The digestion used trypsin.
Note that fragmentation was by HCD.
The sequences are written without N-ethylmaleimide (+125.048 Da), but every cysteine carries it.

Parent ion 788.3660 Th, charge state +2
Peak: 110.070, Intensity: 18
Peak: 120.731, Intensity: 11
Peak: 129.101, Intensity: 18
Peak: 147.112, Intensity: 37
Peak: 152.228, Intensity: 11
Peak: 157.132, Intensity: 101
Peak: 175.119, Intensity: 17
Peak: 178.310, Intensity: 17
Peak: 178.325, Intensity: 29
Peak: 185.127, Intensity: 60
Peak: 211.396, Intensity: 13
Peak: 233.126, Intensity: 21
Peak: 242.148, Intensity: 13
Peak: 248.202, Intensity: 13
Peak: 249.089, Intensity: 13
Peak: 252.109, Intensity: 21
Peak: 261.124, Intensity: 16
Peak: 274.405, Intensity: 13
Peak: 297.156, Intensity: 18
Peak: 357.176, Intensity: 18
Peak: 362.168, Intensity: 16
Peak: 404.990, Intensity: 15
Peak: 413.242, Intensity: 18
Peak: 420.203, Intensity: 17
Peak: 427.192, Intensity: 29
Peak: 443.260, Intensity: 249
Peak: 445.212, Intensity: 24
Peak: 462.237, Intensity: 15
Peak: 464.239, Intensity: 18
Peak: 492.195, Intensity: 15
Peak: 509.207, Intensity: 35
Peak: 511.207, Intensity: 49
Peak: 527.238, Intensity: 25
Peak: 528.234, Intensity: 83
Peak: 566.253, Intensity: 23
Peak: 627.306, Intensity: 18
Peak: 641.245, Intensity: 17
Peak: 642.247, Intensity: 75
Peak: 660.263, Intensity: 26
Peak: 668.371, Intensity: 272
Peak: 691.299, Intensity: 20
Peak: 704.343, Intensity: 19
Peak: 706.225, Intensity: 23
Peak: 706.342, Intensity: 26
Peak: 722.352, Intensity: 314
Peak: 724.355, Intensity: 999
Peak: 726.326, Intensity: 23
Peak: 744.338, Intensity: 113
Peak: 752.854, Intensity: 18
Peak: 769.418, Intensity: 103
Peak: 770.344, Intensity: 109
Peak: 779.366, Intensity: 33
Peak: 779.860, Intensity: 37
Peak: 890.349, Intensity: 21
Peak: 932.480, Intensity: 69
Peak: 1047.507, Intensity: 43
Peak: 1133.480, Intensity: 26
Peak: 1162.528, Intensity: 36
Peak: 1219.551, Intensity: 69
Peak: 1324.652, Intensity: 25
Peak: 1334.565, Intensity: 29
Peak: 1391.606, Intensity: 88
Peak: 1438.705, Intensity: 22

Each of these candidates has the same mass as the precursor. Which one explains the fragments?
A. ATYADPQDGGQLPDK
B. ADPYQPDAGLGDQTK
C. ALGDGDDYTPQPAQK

ALGDGDDYTPQPAQK (C). The number of matched b and y ions is 2 for A, 2 for B and 15 for C.

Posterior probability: 99%
Labelled peaks:
- y1 +K, 147.112
- y4 +PAQ, 443.260
- y6 +PQ, 668.371
- y7 +T, 769.418
- y8 +Y, 932.480
- y9 +D, 1047.507
- y10 +D, 1162.528
- y11 +G, 1219.551
- y12 +D, 1334.565
- y13 +G, 1391.606
- y14++ +L, 752.854
- b2 +AL, 185.127
- b3 +G, 242.148
- b4 +D, 357.176
- b11, 1133.480
- y1-H2O, 129.101
- y14-NH3++, 744.338
- b6-H2O, 511.207
- b9-H2O, 890.349
- a2, 157.132
- prec-H2O++, 779.366
- prec-NH3++, 779.860
- int QPA, 297.156
- int YTP, 362.168